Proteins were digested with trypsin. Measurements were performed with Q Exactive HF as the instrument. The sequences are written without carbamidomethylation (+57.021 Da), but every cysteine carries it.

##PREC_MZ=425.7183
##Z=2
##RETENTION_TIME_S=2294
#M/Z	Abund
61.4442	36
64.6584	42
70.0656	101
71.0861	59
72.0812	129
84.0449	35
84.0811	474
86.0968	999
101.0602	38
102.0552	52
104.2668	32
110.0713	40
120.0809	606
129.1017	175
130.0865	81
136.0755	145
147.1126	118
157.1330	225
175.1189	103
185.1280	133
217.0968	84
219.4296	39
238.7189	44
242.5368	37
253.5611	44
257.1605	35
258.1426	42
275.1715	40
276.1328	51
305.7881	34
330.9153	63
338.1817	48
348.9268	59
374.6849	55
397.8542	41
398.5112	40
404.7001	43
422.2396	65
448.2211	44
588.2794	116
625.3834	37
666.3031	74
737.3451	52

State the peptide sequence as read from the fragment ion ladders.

The precursor's neutral mass is 849.422 Da, given m/z 425.7183 and charge 2+.

Series: y; read from: C-terminus; start: water plus a proton (19.018):
y1 147.1126: +128.0948 = K
y2 275.1715: +128.0589 = Q
y3 422.2396: +147.0681 = F
y5 666.3031: +244.0635 = a gap (could be D + E, in either order)
y6 737.3451: +71.0420 = A
Last y -> MH+ (whole peptide): 113.08 = L/I

Combined: LA<244.0635>FQK. These steps give only the mass of each gap. Mass does not tell L from I, so L stands for either.

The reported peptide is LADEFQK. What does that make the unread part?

DE weighs 244.070, for the gap of 244.0635.
Calculated mass 849.423 Da; observed 849.422 Da.

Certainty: 0.99
Peak assignments:
84.0449	Imm-E-H2O
84.0811	Imm-K-NH3
86.0968	Imm-L/I
102.0552	Imm-E
120.0809	Imm-F
129.1017	y1-H2O
130.0865	y1-NH3
147.1126	y1
157.1330	a2
185.1280	b2
257.1605	y2-H2O
258.1426	y2-NH3
275.1715	y2
276.1328	int FQ
422.2396	y3
666.3031	y5
737.3451	y6